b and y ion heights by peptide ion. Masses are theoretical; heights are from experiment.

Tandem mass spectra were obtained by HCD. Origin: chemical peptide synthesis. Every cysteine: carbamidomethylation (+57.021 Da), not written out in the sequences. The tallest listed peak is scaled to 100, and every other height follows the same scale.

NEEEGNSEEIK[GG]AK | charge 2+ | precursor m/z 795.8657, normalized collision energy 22
147.113 14 y1
218.150 36 y2
244.093 63 b2
373.135 49 b3
460.288 43 y3
502.178 45 b4
559.199 5 b5
573.372 25 y4
609.802 5 y10^2+
673.242 18 b6
674.323 65 y11^2+
702.414 19 y5
738.844 39 y12^2+
760.274 9 b7
831.457 24 y6
889.317 6 b8
918.489 43 y7
1018.360 13 b9
1032.532 30 y8
1089.553 100 y9
1131.444 16 b10
1218.596 63 y10
1347.639 36 y11
1373.582 25 b11
1444.619 13 b12

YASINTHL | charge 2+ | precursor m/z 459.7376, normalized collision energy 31
132.102 8 y1
235.108 57 b2
269.161 90 y2
322.140 8 b3
370.208 28 y3
484.251 42 y4
597.336 20 y5
684.367 100 y6
755.405 53 y7

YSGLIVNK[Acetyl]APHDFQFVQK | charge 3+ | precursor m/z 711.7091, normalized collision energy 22
147.113 4 y1
251.103 15 b2
275.171 1 y2
308.124 11 b3
421.208 23 b4
524.764 1 y8^2+
534.292 16 b5
573.291 4 y9^2+
608.809 8 y10^2+
633.361 5 b6
649.367 1 y5
693.862 10 y11^2+
750.883 36 y12^2+
800.418 100 y13^2+
856.960 83 y14^2+
913.502 8 y15^2+
942.012 42 y16^2+
985.528 19 y17^2+
1145.574 7 y9
1216.611 2 y10

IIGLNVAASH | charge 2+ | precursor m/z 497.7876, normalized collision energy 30
156.077 12 y1
227.175 30 b2
243.109 19 y2
284.197 23 b3
314.146 17 y3
356.193 3 y7^2+
385.183 24 y4
441.246 9 y9^2+
484.251 10 y5
598.294 24 y6
711.378 6 y7
768.400 100 y8
881.484 11 y9

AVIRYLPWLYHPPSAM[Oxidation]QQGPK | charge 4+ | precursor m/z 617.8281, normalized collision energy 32
147.113 4 y1
171.113 13 b2
220.653 2 b4^2+
244.166 9 y2
301.187 12 y3
302.184 6 b5^2+
352.673 2 y6^2+
358.726 8 b6^2+
407.253 11 b7^2+
429.246 4 y4
440.298 20 b4
480.234 8 y9^2+
500.292 3 b8^2+
528.761 68 y10^2+
557.304 8 y5
584.956 24 y15^3+
597.290 19 y11^2+
603.361 52 b5
678.822 13 y12^2+
704.340 8 y6
706.896 2 b11^2+
716.445 100 b6
729.039 2 y18^3+
735.364 37 y13^2+
766.733 17 y19^3+
775.377 3 y7
828.404 31 y14^2+
847.464 4 b14^2+
862.409 4 y8
876.930 38 y15^2+
882.983 6 b15^2+
933.472 4 y16^2+
956.501 2 b16^2+
959.461 16 y9
999.577 13 b8
1020.530 1 b17^2+
1056.514 74 y10
1112.661 2 b9
1193.573 4 y11
1275.725 2 b10
1356.636 1 y12
1412.784 2 b11